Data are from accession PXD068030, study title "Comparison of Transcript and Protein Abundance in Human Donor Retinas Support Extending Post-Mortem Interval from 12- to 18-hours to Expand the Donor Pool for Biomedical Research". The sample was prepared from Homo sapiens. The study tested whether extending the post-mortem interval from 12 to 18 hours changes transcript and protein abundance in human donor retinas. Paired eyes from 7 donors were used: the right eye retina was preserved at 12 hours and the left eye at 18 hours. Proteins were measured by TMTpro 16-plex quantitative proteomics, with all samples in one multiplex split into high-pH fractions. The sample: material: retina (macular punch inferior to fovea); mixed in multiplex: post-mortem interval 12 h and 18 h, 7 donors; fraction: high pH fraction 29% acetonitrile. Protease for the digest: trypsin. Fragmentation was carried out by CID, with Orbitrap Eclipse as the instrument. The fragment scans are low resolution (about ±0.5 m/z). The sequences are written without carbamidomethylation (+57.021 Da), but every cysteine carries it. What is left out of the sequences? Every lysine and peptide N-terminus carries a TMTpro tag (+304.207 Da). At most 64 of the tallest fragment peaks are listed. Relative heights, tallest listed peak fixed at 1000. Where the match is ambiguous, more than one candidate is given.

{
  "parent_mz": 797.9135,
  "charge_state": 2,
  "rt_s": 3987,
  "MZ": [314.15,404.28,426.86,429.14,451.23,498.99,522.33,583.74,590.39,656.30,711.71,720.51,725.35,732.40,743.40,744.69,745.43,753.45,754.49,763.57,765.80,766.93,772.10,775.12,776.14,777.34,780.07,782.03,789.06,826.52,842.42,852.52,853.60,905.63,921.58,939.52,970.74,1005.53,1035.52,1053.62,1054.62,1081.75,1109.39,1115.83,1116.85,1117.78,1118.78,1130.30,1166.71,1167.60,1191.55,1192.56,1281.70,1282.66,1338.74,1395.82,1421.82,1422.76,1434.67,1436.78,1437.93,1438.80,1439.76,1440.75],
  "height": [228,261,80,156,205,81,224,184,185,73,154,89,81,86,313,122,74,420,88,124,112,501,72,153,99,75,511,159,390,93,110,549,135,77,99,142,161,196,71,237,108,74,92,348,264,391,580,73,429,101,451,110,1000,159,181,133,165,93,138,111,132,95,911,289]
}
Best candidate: VWYVSNIDGTH - 0.99
Modified residues: only the fixed ones | Formula: C67[13C]7H108N16[15N]2O21 | Calculated monoisotopic mass: 1593.8112 Da | Precursor error: +0.8 ppm | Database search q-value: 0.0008 | Protein's organism: Homo sapiens | Peptide ends: one end was not made by the enzyme | Order not shown by the fragments: none
What each peak is:
| m/z | ion |
|---|---|
| 314.15 | y3 +GTH |
| 429.14 | y4 +D |
| 656.30 | y6 +NI |
| 743.40 | y7 +S |
| 842.42 | y8 +V |
| 1005.53 | y9 +Y |
| 1191.55 | y10 +W |
| 404.28 | b1 +V |
| 590.39 | b2 +W |
| 753.45 | b3 +Y |
| 852.52 | b4 +V |
| 939.52 | b5 +S |
| 1053.62 | b6 +N |
| 1166.71 | b7 +I |
| 1281.70 | b8 +D |
| 1338.74 | b9 +G |
| 1439.76 | b10 +T |
| 921.58 | b5-H2O |
| 1035.52 | b6-H2O |
| 1421.82 | b10-H2O |
| 725.35 | y7-H2O or a3 |
| 789.06 | precursor-H2O++ |
| 754.49 | b3 13C |
| 853.60 | b4 13C |
| 1054.62 | b6 13C |
| 1167.60 | b7 13C |
| 1192.56 | y10 13C |
| 1282.66 | b8 13C |
| 1440.75 | b10 13C |